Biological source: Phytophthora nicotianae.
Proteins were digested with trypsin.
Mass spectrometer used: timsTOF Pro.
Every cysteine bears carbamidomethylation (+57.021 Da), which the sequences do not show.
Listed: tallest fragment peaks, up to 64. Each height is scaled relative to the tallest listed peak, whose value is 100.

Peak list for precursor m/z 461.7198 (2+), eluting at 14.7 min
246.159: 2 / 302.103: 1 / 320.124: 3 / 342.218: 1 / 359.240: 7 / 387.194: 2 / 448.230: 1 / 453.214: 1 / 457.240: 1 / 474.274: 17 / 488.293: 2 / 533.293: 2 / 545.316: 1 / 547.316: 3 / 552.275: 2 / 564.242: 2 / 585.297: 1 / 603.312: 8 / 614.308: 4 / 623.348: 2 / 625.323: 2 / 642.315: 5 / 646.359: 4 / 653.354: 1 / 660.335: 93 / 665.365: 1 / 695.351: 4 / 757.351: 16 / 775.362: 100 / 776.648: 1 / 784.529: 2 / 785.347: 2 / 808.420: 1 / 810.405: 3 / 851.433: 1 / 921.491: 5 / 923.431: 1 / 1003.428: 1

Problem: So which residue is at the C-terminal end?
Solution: Residue: arginine (R).

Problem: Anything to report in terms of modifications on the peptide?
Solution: Negative.

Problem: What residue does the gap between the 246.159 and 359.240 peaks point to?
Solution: Subtraction gives 113.081, which matches the residue mass of leucine or isoleucine (L/I) (113.084).

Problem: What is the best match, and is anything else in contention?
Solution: FDGEDLAR
Probability correct: 0.99

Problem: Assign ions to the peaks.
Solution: 246.159 [y2], 320.124 [b3], 342.218 [y3-NH3], 359.240 [y3], 453.214 [parent-NH3++], 457.240 [y4-NH3], 474.274 [y4], 585.297 [y5-H2O], 603.312 [y5], 642.315 [y6-H2O], 660.335 [y6], 757.351 [y7-H2O], 775.362 [y7]

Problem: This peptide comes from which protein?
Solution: RIB43A with coiled-coils protein 2 (AM587_10012630, W2IHT1), residues 138 to 145.

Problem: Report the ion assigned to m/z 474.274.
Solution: m/z 474.274 represents y4, namely the last 4 residues (DLAR), charge 1+.